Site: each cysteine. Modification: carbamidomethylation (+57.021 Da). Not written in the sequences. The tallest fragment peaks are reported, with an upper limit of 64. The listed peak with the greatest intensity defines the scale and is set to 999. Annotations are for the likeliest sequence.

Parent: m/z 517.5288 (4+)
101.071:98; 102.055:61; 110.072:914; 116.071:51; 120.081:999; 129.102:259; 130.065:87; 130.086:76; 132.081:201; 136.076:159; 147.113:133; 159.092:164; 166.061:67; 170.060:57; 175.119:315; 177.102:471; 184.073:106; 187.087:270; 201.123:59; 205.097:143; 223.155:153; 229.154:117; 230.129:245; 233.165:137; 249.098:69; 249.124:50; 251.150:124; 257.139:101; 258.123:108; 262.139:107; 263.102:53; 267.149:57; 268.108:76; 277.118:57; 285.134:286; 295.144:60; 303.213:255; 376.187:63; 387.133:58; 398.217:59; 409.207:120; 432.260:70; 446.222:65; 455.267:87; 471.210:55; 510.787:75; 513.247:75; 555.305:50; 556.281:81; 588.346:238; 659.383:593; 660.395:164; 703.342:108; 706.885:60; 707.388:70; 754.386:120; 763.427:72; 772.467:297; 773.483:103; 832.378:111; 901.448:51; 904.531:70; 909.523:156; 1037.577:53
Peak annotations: 101.071: immonium Q, 102.055: immonium E, 110.072: immonium H, 120.081: immonium F, 159.092: immonium W, 175.119: y1, 223.155: int(HI-28), 230.129: a2, 251.150: int(HI), 257.139: int(FH-28), 258.123: b2, 263.102: int(DF), 285.134: int(FH), 303.213: y2, 376.187: int(IDF), 398.217: int(FHI), 432.260: y3, 455.267: y8^2, 471.210: int(WFH), 510.787: y9-17^2, 513.247: int(FHID), 588.346: y5, 659.383: y6, 706.885: y12^2, 707.388: y12^2 M+1, 763.427: y13^2, 772.467: y7, 909.523: y8, 1037.577: y9
Match: AWFHIDFLQHLAGVEKR
Chance of being right: 99%
Other contenders: none in contention
Mods: none
Elemental formula: C98H143N27O23
Calculated monoisotopic mass: 2066.0850 Da
Share of listed intensity explained: 60%
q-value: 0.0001
Protein match: Methionine synthase (NCU10020, Q7S0I6)
Residues: 70-86
Precursor neutral mass: 2066.086 Da
Order taken from the database: A1-W2, F3-H4, D6-L8, G13-V14

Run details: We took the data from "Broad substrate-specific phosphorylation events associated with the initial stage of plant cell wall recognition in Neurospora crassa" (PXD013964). The biological material was derived from Neurospora crassa. Conditions of this sample: strain: FGSC 2489; genotype: wild type; medium: Vogel's salts, pre-grown on 2% sucrose; treatment: glucomannodextrins; dose: 2 mM; time: 2 minute. Digestion of the proteins employed trypsin. Acquisition was done on Q Exactive.